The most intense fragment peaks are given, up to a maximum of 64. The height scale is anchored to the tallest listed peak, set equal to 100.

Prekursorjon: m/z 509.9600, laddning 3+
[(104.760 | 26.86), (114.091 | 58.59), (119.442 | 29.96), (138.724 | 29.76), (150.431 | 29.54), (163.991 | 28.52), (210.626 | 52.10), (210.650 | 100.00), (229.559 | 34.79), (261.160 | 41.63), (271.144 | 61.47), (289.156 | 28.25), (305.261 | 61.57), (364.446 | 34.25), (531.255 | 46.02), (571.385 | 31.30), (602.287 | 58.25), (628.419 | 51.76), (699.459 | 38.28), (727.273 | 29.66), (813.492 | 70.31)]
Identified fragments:
813.492 y8
271.144 b2-H2O
114.091 a1
602.287 b6
628.419 y6
531.255 b5
261.160 a2
699.459 y7
571.385 y5
289.156 b2
First choice: (ac)-VFGGQAINAGGIIIR
Probability correct: 0.85
Competing matches: anything else (0.15)
PTMs: acetylation on the N-terminus
Monoisotopic mass: 1526.8569 Da
Bond coverage: 7 of 14
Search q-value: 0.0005

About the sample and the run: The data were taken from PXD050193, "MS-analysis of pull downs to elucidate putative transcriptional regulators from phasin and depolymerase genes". This one is from Cupriavidus necator H16. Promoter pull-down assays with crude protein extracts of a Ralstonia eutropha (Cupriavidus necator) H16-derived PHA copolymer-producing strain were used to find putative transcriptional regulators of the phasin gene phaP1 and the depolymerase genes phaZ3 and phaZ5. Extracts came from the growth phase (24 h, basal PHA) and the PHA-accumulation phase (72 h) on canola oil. Sample details: strain: Re2058/pCB113 (derived from H16); material: promoter pull-down eluate from crude protein extract; medium: mineral salts medium with canola oil and urea; treatment: promoter DNA pull-down. Proteolysis: trypsin. The mass spectrometer used for acquisition was Q Exactive HF. Peaks come from MaxQuant's processed lists, in which most multiply charged fragments are given as 1+.